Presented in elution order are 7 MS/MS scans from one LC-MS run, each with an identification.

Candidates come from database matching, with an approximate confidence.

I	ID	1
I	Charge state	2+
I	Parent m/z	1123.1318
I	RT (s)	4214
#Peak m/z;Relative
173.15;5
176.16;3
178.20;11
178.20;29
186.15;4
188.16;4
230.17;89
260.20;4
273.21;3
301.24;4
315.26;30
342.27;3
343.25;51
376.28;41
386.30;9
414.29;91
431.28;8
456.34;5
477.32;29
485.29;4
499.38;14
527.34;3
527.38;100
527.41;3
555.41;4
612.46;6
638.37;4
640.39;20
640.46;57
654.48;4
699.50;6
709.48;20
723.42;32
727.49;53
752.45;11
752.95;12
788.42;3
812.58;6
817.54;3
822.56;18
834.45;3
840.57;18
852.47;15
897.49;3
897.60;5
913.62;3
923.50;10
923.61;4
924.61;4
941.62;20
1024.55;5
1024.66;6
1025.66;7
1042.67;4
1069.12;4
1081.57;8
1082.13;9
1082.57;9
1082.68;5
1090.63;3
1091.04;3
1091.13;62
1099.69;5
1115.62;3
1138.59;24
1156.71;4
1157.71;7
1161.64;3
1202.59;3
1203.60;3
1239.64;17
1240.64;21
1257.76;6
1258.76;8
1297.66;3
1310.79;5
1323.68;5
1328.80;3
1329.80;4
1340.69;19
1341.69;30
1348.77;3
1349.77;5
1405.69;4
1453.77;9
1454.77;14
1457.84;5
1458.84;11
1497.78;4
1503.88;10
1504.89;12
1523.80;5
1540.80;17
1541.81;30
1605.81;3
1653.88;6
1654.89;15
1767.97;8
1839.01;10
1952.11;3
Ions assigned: 376.28 y1, 477.32 y2, 640.39 y3, 1202.59 y9, 343.25 b1, 414.29 b2, 527.38 b3, 640.46 b4, 727.49 b5, 840.57 b6, 941.62 b7, 1042.67 b8, 1099.69 b9, 1156.71 b10, 1257.76 b11, 1328.80 b12, 1457.84 b13, 723.42 y4-CH4SO, 852.47 y5-CH4SO, 923.50 y6-CH4SO, 1024.55 y7-CH4SO, 1081.57 y8-CH4SO, 1138.59 y9-CH4SO, 1239.64 y10-CH4SO, 1340.69 y11-CH4SO, 1453.77 y12-CH4SO, 1540.80 y13-CH4SO, 1653.88 y14-CH4SO, 709.48 b5-H2O, 822.56 b6-H2O, 923.61 b7-H2O, 1024.66 b8-H2O, 1310.79 b12-H2O, 315.26 a1, 386.30 a2, 499.38 a3, 612.46 a4, 699.50 a5, 812.58 a6, 1090.63 precursor-CH4SO^2, 230.17 intact tag, 924.61 b7-H2O M+1, 1025.66 b8-H2O M+1, 1082.57 y8-CH4SO M+1, 1091.13 precursor-CH4SO^2 M+1, 1157.71 b10 M+1, 1203.60 y9 M+1, 1240.64 y10-CH4SO M+1, 1258.76 b11 M+1, 1329.80 b12 M+1, 1341.69 y11-CH4SO M+1, 1454.77 y12-CH4SO M+1, 1458.84 b13 M+1, 1541.81 y13-CH4SO M+1, 1654.89 y14-CH4SO M+1
Match: [+229.1629]-LALLSLTTGGTAEM[+15.9949]YTK[+229.1629] picked at isotope +1, 0.99
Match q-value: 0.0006
Observed mass: 2244.249 Da (M+1 peak)

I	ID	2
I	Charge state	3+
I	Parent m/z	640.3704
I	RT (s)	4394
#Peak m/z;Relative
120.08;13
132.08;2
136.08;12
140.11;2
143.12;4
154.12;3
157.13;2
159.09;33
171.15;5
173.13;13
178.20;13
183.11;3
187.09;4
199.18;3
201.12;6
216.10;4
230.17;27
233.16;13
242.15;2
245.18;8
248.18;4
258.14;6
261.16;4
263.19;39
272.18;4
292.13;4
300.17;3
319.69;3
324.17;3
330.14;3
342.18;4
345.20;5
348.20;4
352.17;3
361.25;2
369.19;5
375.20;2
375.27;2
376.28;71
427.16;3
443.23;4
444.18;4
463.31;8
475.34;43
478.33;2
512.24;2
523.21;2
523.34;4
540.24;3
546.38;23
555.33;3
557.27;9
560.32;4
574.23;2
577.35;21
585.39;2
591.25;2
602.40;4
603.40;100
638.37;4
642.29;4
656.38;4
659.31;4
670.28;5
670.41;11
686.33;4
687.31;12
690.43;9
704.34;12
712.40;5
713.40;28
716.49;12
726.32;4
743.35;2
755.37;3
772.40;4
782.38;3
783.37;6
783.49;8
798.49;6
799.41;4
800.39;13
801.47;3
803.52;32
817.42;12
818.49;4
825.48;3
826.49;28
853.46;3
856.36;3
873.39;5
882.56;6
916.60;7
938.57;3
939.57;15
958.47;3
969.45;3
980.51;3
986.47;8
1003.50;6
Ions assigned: 376.28 y1, 475.34 y2, 546.38 y3, 603.40 y4, 716.49 y5, 803.52 y6, 916.60 y7, 261.16 b2, 375.20 b3, 704.34 b6, 817.42 b7, 1003.50 b8, 585.39 y4-H2O, 686.33 b6-H2O, 687.31 b6-NH3, 799.41 b7-H2O, 800.39 b7-NH3, 986.47 b8-NH3, 233.16 a2, 173.13 internal IS-CO, 183.11 internal IS-H2O, 201.12 internal IS, 216.10 internal NT, 242.15 internal LGA, 258.14 internal SLG, 272.18 internal LW-CO, 300.17 internal LW, 330.14 internal NTN, 342.18 internal NNL, 443.23 internal TNNL, 444.18 internal NTNN, 120.08 F immonium, 159.09 W immonium, 230.17 intact tag
Match: IFNTNNLWISLGAVK[+229.1629], 0.99
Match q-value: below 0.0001
Observed mass: 1918.089 Da

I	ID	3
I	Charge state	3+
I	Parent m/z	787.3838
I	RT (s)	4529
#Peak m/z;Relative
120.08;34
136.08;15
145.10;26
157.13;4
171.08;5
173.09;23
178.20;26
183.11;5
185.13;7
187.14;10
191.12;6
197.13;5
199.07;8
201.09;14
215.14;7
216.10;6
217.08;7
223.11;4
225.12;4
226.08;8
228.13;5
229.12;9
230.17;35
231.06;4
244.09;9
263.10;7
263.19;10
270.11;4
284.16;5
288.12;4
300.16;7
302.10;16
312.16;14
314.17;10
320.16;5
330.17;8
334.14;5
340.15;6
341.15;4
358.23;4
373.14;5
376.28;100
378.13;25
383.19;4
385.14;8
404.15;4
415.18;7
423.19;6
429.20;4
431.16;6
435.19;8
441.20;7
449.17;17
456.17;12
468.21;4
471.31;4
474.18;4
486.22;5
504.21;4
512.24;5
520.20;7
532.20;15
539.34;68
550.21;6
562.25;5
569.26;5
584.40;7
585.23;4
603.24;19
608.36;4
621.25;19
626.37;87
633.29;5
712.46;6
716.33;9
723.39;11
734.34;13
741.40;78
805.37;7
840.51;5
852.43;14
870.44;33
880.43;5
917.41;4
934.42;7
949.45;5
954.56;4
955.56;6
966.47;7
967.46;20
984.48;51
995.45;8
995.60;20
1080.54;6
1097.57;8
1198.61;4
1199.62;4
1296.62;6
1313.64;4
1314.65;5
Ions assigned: 376.28 y1, 539.34 y2, 626.37 y3, 741.40 y4, 870.44 y5, 984.48 y6, 1097.57 y7, 1198.61 y8, 1313.64 y9, 173.09 b2, 320.16 b3, 435.19 b4, 550.21 b5, 621.25 b6, 734.34 b7, 805.37 b8, 934.42 b9, 608.36 y3-H2O, 723.39 y4-H2O, 852.43 y5-H2O, 966.47 y6-H2O, 967.46 y6-NH3, 1080.54 y7-NH3, 1296.62 y9-NH3, 532.20 b5-H2O, 603.24 b6-H2O, 716.33 b7-H2O, 145.10 a2, 157.13 internal AI-CO, 185.13 internal AI, 187.14 internal TL-CO, 197.13 internal TL-H2O, 199.07 internal DT-H2O, 201.09 internal AE, 215.14 internal TL, 216.10 internal NE-CO, 217.08 internal DT, 226.08 internal NE-H2O, 228.13 internal LN, 229.12 internal LD, 231.06 internal DD, 244.09 internal NE, 263.10 internal FD, 300.16 internal DAI, 302.10 internal DDA, 312.16 internal LDT-H2O, 314.17 internal IAE, 330.17 internal LDT, 334.14 internal AFD, 378.13 internal FDD, 415.18 internal DDAI, 429.20 internal AELD, 449.17 internal AFDD, 120.08 F immonium, 136.08 Y immonium, 230.17 intact tag, 1199.62 y8 M+1, 1314.65 y9 M+1
Match: TAFDDAIAELDTLNEDSYK[+229.1629], 0.99
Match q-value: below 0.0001
Observed mass: 2359.130 Da

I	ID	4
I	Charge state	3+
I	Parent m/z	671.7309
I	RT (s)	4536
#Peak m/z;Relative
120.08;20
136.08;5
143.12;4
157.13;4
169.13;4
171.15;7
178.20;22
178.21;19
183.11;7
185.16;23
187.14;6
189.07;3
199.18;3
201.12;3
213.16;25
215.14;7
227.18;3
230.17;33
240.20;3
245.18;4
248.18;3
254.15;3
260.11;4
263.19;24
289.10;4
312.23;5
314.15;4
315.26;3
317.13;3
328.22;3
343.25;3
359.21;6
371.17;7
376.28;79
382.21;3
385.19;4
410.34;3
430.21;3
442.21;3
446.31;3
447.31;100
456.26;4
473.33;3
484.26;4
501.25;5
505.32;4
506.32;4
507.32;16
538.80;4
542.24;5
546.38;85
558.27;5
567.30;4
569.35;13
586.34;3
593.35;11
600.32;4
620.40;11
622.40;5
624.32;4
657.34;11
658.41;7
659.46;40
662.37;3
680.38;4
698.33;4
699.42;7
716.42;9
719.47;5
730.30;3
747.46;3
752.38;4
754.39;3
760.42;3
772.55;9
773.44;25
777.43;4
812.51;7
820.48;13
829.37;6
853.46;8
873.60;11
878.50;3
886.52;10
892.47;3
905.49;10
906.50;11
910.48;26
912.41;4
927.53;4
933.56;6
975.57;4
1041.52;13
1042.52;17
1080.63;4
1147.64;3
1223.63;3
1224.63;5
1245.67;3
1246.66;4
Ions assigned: 376.28 y1, 447.31 y2, 546.38 y3, 659.46 y4, 772.55 y5, 873.60 y6, 213.16 b2, 312.23 b3, 600.32 b6, 657.34 b7, 754.39 b8, 853.46 b9, 910.48 b10, 1041.52 b11, 892.47 b10-H2O, 1223.63 b13-H2O, 185.16 a2, 183.11 internal VT-H2O, 187.14 internal TL-CO, 189.07 internal GM, 199.18 internal LL-CO, 201.12 internal VT, 215.14 internal TL, 227.18 internal LL, 254.15 internal GPV, 260.11 internal VC[+57.0215], 289.10 internal C[+57.0215]GA, 317.13 internal VC[+57.0215]G, 328.22 internal TLL, 385.19 internal PVGM, 430.21 internal LVC[+57.0215]G, 484.26 internal PVGMV, 230.17 intact tag, 1224.63 b13-H2O M+1
Match: VLVC[+57.0215]GAGPVGMVTLLVAK[+229.1629], 0.99
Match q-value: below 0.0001
Observed mass: 2012.171 Da

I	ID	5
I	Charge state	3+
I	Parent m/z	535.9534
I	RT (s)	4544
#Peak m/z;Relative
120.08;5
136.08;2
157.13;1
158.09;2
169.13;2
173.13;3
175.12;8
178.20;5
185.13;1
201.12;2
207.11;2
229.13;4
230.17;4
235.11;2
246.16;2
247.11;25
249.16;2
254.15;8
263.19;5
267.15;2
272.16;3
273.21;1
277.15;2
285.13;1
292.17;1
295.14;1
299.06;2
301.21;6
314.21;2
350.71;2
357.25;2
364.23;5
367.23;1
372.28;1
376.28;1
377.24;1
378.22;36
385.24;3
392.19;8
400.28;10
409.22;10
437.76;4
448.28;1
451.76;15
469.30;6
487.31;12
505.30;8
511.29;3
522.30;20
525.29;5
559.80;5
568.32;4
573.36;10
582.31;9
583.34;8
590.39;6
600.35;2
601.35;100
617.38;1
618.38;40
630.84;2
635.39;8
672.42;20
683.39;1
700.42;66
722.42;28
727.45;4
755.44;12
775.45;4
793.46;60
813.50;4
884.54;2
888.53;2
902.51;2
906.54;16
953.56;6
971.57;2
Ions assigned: 247.11 y2, 377.24 b1, 448.28 b2, 505.30 b3, 618.38 b4, 755.44 b5, 378.22 b5^2, 902.51 b6, 451.76 b6^2, 525.29 b7^2, 582.31 b8^2, 630.84 b9^2, 590.39 a4, 727.45 a5, 120.08 F immonium, 230.17 intact tag
Match: [+229.1629]-FAGLHFFNPVPM, 0.99
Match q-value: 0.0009
Observed mass: 1604.838 Da
Peptide ends: one end was not made by the enzyme

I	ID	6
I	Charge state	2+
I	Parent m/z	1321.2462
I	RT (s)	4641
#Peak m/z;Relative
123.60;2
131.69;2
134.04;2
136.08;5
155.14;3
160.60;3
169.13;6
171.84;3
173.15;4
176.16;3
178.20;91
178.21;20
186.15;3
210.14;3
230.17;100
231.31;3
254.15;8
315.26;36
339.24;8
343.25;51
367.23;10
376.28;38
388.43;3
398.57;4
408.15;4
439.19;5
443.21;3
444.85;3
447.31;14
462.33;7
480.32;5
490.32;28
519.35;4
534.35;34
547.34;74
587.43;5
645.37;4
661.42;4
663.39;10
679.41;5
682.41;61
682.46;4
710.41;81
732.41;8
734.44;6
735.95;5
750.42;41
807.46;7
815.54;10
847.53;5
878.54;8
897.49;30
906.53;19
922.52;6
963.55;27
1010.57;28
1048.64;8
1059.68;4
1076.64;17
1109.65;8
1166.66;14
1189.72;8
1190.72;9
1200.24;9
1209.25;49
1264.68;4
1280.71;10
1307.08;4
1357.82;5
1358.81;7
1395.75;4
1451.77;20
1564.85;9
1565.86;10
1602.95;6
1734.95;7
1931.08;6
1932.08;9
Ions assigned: 376.28 y1, 447.31 y2, 534.35 y3, 663.39 y4, 750.42 y5, 897.49 y6, 1010.57 y7, 1109.65 y8, 1166.66 y9, 1280.71 y10, 1451.77 y12, 1564.85 y13, 1734.95 y15, 1931.08 y17, 343.25 b1, 490.32 b2, 547.34 b3, 710.41 b4, 807.46 b5, 906.53 b6, 963.55 b7, 1076.64 b8, 1189.72 b9, 645.37 y4-H2O, 732.41 y5-H2O, 315.26 a1, 462.33 a2, 519.35 a3, 682.41 a4, 878.54 a6, 1048.64 a8, 254.15 internal PVG, 367.23 internal PVGI, 480.32 internal PVGII, 136.08 Y immonium, 230.17 intact tag, 1190.72 b9 M+1, 1565.86 y13 M+1, 1932.08 y17 M+1
Match: [+229.1629]-IFGYPVGIIGNNGVLFSESAK[+229.1629] picked at isotope +1, 0.99
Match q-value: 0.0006
Observed mass: 2640.478 Da (M+1 peak)

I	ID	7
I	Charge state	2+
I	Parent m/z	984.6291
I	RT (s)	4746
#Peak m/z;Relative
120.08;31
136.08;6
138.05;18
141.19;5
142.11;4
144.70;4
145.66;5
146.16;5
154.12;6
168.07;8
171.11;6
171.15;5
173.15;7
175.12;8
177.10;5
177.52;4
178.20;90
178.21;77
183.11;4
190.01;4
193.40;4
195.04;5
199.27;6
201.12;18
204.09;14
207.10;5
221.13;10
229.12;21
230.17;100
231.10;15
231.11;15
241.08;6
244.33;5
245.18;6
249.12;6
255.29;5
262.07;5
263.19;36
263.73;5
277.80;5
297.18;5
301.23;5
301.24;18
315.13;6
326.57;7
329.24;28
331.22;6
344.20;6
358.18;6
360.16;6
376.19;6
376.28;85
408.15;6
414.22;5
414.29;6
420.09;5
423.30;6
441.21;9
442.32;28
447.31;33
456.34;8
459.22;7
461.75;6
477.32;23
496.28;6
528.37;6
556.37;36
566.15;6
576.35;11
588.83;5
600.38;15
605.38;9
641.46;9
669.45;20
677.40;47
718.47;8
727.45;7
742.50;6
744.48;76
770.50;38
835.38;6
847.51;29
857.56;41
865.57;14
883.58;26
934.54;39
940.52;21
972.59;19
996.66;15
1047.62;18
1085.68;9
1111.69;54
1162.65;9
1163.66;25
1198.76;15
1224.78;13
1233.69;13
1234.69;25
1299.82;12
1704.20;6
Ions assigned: 376.28 y1, 477.32 y2, 744.48 y5, 857.56 y6, 972.59 y7, 1085.68 y8, 1198.76 y9, 1299.82 y10, 329.24 b1, 442.32 b2, 556.37 b3, 669.45 b4, 770.50 b5, 883.58 b6, 996.66 b7, 1111.69 b8, 1224.78 b9, 727.45 y5-NH3, 865.57 b6-H2O, 301.24 a1, 528.37 a3, 641.46 a4, 742.50 a5, 230.17 intact tag
Match: [+229.1629]-VLNLTLIDLPGITK[+229.1629], 0.99
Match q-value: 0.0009
Observed mass: 1967.244 Da
Peptide ends: one end was not made by the enzyme

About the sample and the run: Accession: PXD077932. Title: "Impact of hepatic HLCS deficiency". Taxon: Mus musculus. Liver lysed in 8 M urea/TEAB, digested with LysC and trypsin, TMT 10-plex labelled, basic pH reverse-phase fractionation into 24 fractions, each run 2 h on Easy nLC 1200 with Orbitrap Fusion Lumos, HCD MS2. The sample: run type: fraction series; material: liver; genotype: Hlcs floxed; time: 24 h fasted; tmt mix: eGFP-injected control and iCre-injected Hlcs liver knockout; fraction: 24. Protein cleavage by trypsin. How were the spectra acquired? On Orbitrap Fusion Lumos, using HCD.